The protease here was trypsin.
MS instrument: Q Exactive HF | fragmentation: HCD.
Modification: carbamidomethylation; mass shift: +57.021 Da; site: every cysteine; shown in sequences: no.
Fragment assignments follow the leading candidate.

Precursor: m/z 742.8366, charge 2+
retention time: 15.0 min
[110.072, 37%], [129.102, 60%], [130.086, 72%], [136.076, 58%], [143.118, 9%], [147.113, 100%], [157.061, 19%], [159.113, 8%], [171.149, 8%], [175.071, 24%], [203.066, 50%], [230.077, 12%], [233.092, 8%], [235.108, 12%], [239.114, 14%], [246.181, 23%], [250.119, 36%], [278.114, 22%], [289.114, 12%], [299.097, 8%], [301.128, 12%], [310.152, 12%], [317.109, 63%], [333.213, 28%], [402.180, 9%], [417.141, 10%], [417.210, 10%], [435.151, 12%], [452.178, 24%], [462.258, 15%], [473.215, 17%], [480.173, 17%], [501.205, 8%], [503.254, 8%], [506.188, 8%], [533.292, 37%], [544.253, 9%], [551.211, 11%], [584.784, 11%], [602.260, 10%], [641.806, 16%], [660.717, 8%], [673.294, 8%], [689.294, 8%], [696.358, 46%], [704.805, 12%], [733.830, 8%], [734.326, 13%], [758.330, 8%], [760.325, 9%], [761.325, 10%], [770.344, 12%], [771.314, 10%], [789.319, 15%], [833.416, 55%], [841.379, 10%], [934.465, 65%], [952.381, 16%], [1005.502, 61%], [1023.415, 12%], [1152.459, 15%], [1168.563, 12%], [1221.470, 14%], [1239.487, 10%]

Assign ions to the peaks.
147.113 (y1 +K) | 246.181 (y2 +V) | 333.213 (y3 +S) | 462.258 (y4 +E) | 533.292 (y5 +A) | 696.358 (y6 +Y) | 833.416 (y7 +H) | 417.210 (y7 2+) | 934.465 (y8 +T) | 1005.502 (y9 +A) | 503.254 (y9 2+) | 1168.563 (y10 +Y) | 584.784 (y10 2+) | 641.806 (y11 2+ +N) | 203.066 (b2 +SD) | 317.109 (b3 +N) | 480.173 (b4 +Y) | 551.211 (b5 +A) | 789.319 (b7 +TH) | 952.381 (b8 +Y) | 1023.415 (b9 +A) | 1152.459 (b10 +E) | 1239.487 (b11 +S) | 129.102 (y1-H2O) | 130.086 (y1-NH3) | 299.097 (b3-H2O) | 771.314 (b7-H2O) | 1221.470 (b11-H2O) | 175.071 (a2) | 289.114 (a3) | 452.178 (a4) | 761.325 (a7) | 733.830 (precursor-H2O 2+) | 734.326 (precursor-NH3 2+) | 230.077 (internal-DN) | 235.108 (internal-YA) | 239.114 (internal-TH) | 250.119 (internal-NY-CO) | 278.114 (internal-NY) | 301.128 (internal-HY) | 310.152 (internal-ATH) | 402.180 (internal-THY) | 473.215 (internal-YATH) | 110.072 (imm(H)) | 136.076 (imm(Y))

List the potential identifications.
SDNYATHYAESVK (confidence 99%)

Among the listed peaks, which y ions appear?
y1, y2, y3, y4, y5, y6, y7, y8, y9, y10 and y11.